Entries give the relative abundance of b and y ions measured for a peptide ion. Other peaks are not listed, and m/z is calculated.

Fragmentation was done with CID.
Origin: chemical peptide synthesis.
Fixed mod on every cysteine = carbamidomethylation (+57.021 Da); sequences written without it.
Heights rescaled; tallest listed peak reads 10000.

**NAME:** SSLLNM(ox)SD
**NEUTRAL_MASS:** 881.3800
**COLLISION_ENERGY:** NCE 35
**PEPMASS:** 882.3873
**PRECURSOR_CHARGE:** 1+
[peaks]
288.16 / 200 b3
368.11 / 1700 y3
401.24 / 900 b4
482.16 / 8901 y4
515.28 / 2100 b5
595.24 / 7402 y5
662.32 / 7798 b6
708.32 / 10000 y6
749.35 / 6699 b7
795.36 / 400 y7

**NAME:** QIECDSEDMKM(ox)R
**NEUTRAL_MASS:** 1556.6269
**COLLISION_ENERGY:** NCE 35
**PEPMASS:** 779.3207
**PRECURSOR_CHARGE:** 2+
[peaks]
581.29 / 2942 y4
646.25 / 588 b5
658.75 / 1765 y10++
696.32 / 1177 y5
715.29 / 10000 y11++
912.39 / 2942 y7
977.35 / 588 b8
1027.42 / 1177 y8
1187.45 / 588 y9
1316.49 / 1177 y10

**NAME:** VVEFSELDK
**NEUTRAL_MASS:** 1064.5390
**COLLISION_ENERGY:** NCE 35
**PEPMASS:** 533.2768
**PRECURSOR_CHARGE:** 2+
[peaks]
199.14 / 2300 b2
262.14 / 200 y2
328.19 / 900 b3
375.22 / 200 y3
434.21 / 800 y7++
475.26 / 400 b4
483.74 / 300 y8++
504.27 / 400 y4
562.29 / 200 b5
591.30 / 1000 y5
691.33 / 100 b6
738.37 / 3301 y6
804.41 / 400 b7
867.41 / 10000 y7
919.44 / 300 b8
966.48 / 400 y8

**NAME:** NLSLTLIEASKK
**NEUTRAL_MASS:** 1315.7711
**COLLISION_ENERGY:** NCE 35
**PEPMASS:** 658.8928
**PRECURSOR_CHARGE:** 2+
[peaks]
228.13 / 2600 b2
275.21 / 400 y2
315.17 / 900 b3
362.24 / 700 y3
428.25 / 200 b4
433.28 / 2400 y4
445.27 / 300 y8++
501.81 / 300 y9++
529.30 / 900 b5
545.33 / 7300 y10++
562.32 / 2000 y5
585.84 / 400 b11++
601.87 / 1899 y11++
642.38 / 1100 b6
675.40 / 3899 y6
755.47 / 400 b7
788.49 / 3799 y7
884.51 / 400 b8
889.54 / 8101 y8
955.55 / 300 b9
1002.62 / 4900 y9
1089.65 / 10000 y10
1170.67 / 600 b11

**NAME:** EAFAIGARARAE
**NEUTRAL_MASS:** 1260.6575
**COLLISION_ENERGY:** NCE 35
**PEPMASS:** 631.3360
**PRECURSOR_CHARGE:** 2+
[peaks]
201.09 / 300 b2
219.10 / 500 y2
348.16 / 700 b3
365.70 / 100 y7++
375.20 / 300 y3
419.19 / 800 b4
422.24 / 300 y8++
444.24 / 200 b9++
446.24 / 700 y4
457.76 / 500 y9++
522.29 / 2400 b10++
531.30 / 1400 y10++
532.28 / 300 b5
557.81 / 2100 b11++
566.81 / 10000 y11++
589.30 / 200 b6
602.34 / 300 y5
673.37 / 100 y6
730.40 / 500 y7
816.44 / 800 b8
843.48 / 300 y8
887.47 / 200 b9
914.52 / 200 y9
1043.57 / 200 b10
1114.61 / 500 b11

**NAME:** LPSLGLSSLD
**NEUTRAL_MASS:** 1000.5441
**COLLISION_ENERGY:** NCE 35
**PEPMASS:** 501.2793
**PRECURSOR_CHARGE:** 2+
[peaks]
247.13 / 1100 y2
298.18 / 200 b3
334.16 / 900 y3
411.26 / 800 b4
421.19 / 8398 y4
468.28 / 500 b5
534.28 / 600 y5
581.37 / 9399 b6
591.30 / 700 y6
668.40 / 1300 b7
704.38 / 500 y7
755.43 / 1600 b8
868.51 / 10000 b9

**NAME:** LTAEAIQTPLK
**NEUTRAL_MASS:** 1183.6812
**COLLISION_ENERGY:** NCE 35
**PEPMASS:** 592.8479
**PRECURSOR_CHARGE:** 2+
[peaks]
215.14 / 1895 b2
260.20 / 105 y2
286.18 / 421 b3
357.25 / 3894 y3
385.74 / 316 y7++
415.22 / 2527 b4
450.26 / 316 y8++
458.30 / 10000 y4
486.26 / 7158 b5
536.31 / 947 y10++
586.36 / 6631 y5
599.34 / 1053 b6
699.44 / 10000 y6
727.40 / 5366 b7
770.48 / 8105 y7
828.45 / 2211 b8
899.52 / 3789 y8
925.50 / 105 b9
970.56 / 10000 y9
1038.58 / 1263 b10
1071.60 / 737 y10

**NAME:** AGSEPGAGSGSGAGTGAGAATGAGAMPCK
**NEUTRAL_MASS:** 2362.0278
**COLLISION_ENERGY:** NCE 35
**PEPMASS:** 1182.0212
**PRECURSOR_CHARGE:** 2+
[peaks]
404.20 / 1600 y3
535.24 / 500 y4
570.25 / 300 b7
663.30 / 800 y6
714.31 / 200 b9
734.33 / 200 y7
753.35 / 100 y18++
771.33 / 100 b10
791.35 / 1000 y8
858.36 / 400 b11
892.40 / 1100 y9
897.40 / 400 y22++
915.38 / 200 b12
963.44 / 1200 y10
986.42 / 600 b13
1009.95 / 10000 y25++
1034.48 / 400 y11
1043.44 / 200 b14
1074.48 / 300 y26++
1091.50 / 1400 y12
1117.99 / 600 y27++
1144.49 / 400 b15
1146.50 / 600 y28++
1162.53 / 300 y13
1201.51 / 100 b16
1219.56 / 1100 y14
1272.55 / 400 b17
1320.60 / 300 y15
1329.57 / 100 b18
1377.62 / 1300 y16
1400.60 / 300 b19
1448.66 / 400 y17
1471.64 / 300 b20
1505.68 / 700 y18
1572.69 / 300 b21
1592.72 / 300 y19
1629.71 / 100 b22
1649.74 / 400 y20
1700.75 / 300 b23
1736.77 / 300 y21
1793.79 / 800 y22
1828.81 / 200 b25
1959.85 / 1000 b26